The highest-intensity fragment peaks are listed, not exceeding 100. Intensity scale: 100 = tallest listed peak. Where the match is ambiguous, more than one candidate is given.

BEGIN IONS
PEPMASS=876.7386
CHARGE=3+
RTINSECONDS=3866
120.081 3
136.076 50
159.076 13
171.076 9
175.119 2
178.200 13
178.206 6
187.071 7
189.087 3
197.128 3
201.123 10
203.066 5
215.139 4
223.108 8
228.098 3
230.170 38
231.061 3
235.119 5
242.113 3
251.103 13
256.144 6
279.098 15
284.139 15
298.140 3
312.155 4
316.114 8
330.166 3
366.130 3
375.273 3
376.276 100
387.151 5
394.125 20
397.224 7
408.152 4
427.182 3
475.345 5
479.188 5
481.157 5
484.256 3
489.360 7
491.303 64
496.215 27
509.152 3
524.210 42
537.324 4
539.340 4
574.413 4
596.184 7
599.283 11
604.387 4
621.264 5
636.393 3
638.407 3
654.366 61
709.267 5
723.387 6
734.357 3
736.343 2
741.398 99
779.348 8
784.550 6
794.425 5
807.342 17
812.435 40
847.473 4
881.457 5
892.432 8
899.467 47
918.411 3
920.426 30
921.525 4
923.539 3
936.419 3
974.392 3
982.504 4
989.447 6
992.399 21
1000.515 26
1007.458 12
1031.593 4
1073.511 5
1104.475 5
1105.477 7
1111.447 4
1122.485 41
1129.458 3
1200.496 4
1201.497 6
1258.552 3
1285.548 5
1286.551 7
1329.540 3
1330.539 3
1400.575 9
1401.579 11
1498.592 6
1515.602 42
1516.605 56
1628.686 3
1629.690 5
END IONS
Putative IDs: {"DAEAHPWLSDYDDLTSASYDK(+229.16)": 0.99}
PTMs: a TMT 6/10/11-plex tag on K21 | Chemical formula: C113[13C]4H167N26[15N]O42 | Calculated monoisotopic mass: 2627.1866 Da | Source protein: Peroxisomal targeting signal 1 receptor (Pex5, O09012) | Location: 304-324 | Taxon: Mus musculus | Observed mass: 2627.194 Da
Marked peaks:
136.076: Y immonium
159.076: a2
171.076: internal TS-H2O
187.071: b2
189.087: internal TS
197.128: internal LT-H2O
201.123: internal LS
203.066: internal SD
215.139: internal LT
223.108: internal SY-CO
230.170: intact tag
231.061: internal DD
235.119: internal HP
251.103: internal SY
256.144: internal PW-CO
279.098: internal DY
284.139: internal PW
312.155: internal DLT-H2O
316.114: b3
330.166: internal DLT
366.130: internal SDY
376.276: y1
387.151: b4
394.125: internal DYD
397.224: internal PWL
481.157: internal SDYD
484.256: internal PWLS
491.303: y2
496.215: a5
509.152: internal DYDD
524.210: b5
599.283: internal PWLSD
621.264: b6
654.366: y3
723.387: y4-H2O
741.398: y4
779.348: a7
794.425: y5-H2O
807.342: b7
812.435: y5
881.457: y6-H2O
892.432: a8
899.467: y6
920.426: b8
982.504: y7-H2O
989.447: b9-H2O
1000.515: y7
1007.458: b9
1104.475: b10-H2O
1105.477: b10-H2O 13C
1122.485: b10
1285.548: b11
1286.551: b11 13C
1400.575: b12
1401.579: b12 13C
1515.602: b13
1516.605: b13 13C
1628.686: b14
1629.690: b14 13C

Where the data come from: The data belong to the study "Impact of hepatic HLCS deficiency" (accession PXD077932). Sample species: Mus musculus. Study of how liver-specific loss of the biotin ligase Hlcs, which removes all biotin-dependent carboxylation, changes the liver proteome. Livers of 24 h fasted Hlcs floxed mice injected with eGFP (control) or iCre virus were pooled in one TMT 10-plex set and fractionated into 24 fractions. Sample details: run type: fraction series; material: liver; genotype: Hlcs floxed; time: 24 h fasted; tmt mix: eGFP-injected control and iCre-injected Hlcs liver knockout; fraction: 23. Protease: trypsin. The instrument was Orbitrap Fusion Lumos, and the fragmentation method was HCD.